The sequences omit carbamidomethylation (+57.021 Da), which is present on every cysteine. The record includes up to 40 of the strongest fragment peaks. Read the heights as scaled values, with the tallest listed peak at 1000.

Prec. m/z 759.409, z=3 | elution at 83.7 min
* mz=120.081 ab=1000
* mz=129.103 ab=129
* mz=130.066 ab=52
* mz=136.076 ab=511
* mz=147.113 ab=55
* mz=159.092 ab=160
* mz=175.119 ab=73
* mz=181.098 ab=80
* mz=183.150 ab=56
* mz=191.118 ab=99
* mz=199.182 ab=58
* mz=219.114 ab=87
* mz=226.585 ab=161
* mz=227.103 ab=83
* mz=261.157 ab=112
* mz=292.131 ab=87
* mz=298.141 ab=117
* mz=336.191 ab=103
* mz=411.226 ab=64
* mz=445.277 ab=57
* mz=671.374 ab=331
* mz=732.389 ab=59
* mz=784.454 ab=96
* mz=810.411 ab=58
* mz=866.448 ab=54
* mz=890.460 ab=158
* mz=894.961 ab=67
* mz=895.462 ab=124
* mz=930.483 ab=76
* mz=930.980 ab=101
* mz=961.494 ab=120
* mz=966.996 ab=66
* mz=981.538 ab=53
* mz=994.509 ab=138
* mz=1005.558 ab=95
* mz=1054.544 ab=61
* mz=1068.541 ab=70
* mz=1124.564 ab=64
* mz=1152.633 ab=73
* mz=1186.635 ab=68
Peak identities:
y1+ 175.119
y6+ 732.389
y8+ 890.460
y9+ 961.494
y10+ 1124.564
b10+ 1005.558
b11+ 1152.633
YAG internal 292.131
imm F 120.081
imm Y 136.076
Putative peptide: SPLPIPTDAIFYAGTGNLLCR
Estimated probability: 90%
Could also be: -
Mods: only the fixed ones
Formula: C103H162N26O30S
Theoretical neutral mass: 2275.1671 Da
Intensity explained: 44%
Backbone bonds with an ion: 6 of 20
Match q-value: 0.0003
Precursor neutral mass: 2275.205 Da
Residues whose order the peaks leave open: S1-I10, G14-T15, G16-C20

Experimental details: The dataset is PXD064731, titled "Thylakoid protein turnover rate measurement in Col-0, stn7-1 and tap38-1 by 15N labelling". Sample organism: Arabidopsis thaliana. The sample: strain: Col-0; genotype: wild type; treatment: 15N metabolic labelling. Digested with trypsin. These are HCD spectra acquired on Orbitrap Exploris 240.